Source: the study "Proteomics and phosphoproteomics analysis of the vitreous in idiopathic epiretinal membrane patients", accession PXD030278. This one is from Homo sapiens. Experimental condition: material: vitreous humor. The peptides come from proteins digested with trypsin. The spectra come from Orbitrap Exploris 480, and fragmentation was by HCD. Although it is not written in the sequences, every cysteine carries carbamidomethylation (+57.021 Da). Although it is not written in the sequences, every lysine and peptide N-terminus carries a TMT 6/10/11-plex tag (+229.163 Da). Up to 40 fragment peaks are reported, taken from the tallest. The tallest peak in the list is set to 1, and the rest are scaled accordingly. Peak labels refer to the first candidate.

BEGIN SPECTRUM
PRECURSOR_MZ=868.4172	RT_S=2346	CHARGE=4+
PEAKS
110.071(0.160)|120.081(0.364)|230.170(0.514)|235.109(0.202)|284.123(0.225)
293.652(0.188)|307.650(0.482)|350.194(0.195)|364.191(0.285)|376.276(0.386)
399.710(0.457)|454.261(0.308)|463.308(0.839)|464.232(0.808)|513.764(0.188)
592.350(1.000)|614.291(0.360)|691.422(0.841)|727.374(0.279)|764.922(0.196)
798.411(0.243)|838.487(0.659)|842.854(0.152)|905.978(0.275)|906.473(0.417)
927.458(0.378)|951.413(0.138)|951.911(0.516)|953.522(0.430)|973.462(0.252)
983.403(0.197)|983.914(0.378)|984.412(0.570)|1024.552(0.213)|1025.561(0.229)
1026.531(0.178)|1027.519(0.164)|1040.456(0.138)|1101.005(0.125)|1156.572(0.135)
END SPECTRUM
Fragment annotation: Imm-H at 110.07, Imm-F at 120.08, tag ion at 230.17, int(PAD) at 284.12, b3^2 at 307.65, b4^2 at 364.19, y1 at 376.28, b5^2 at 399.71, b2 at 454.26, y2 at 463.31, b6^2 at 464.23, b7^2 at 513.76, y3 at 592.35, b3 at 614.29, y4 at 691.42, b4 at 727.37, b5 at 798.41, y5 at 838.49, b6 at 927.46, y6 at 953.52, b15^2 at 983.40, y7 at 1024.55, y7 M+1 at 1025.56, b7 at 1026.53
Hits:
* SHCIAEVENDEM[Oxidation]PADLPSLAADFVESK plus a sodium ion in place of a proton (+21.982 Da), site not determined 65%
* SHCIAEVENDEMP[Oxidation]ADLPSLAADFVESK and a sodium ion in place of a proton (+21.982 Da), position not fixed by the fragments 20%
Protein: Albumin (ALB, P02768); Residues: 311-337; Organism: Homo sapiens; Measured neutral mass: 3469.640 Da